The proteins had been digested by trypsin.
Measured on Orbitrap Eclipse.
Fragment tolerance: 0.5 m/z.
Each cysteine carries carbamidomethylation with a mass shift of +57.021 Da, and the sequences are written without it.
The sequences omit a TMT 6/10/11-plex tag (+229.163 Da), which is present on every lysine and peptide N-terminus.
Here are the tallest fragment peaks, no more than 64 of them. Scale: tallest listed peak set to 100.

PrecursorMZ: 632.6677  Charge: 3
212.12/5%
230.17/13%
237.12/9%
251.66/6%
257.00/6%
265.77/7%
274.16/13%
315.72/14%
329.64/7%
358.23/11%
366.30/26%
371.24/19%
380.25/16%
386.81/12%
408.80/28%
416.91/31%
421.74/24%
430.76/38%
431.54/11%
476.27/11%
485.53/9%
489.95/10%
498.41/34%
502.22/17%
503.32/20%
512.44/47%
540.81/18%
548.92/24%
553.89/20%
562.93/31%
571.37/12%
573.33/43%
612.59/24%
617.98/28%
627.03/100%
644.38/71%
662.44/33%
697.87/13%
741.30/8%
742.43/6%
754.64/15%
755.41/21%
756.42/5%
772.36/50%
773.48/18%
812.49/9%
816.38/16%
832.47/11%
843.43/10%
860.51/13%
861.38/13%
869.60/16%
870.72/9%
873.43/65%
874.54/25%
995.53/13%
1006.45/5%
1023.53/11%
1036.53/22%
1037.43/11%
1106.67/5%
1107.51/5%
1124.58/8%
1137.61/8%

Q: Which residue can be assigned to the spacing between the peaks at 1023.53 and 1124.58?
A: The match is threonine (T): gap 101.05, residue mass 101.05.

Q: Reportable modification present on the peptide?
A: Modifications to report: none.

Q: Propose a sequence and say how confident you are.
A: RGSQTTYTQAANNVR
Reliability: 99%

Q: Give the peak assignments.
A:
ion	m/z
y6+	644.38
y8+	873.43
y7+	772.36
b7++	512.44
y5+	573.33
b6++	430.76
b10++	662.44
b8++	562.93
b9-H2O++	617.98
y8+ 13C	874.54
y9+	1036.53
b7-H2O++	503.32
b8-H2O++	553.89
y3-NH3+	371.24
y7+ 13C	773.48
y4+	502.22
b5++	380.25
b14++	861.38
b6+	860.51
b11++	697.87
y2+	274.16
y7++	386.81
a1+	358.23
y9+ 13C	1037.43
a6+	832.47
b7+	1023.53
b6-NH3+	843.43
y10+	1137.61
b8+	1124.58
b5-H2O+	741.30
b3++	265.77
b4++	329.64
y4++	251.66
b8-H2O+	1106.67
b7-NH3+	1006.45

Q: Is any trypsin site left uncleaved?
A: Count: 1. Location: after R1.

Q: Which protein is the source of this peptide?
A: Inactive pancreatic lipase-related protein 1 (Pnliprp1, Q5BKQ4), residues 127 to 141.

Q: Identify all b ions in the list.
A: b3, b4, b5, b6, b7, b8, b10, b11 and b14.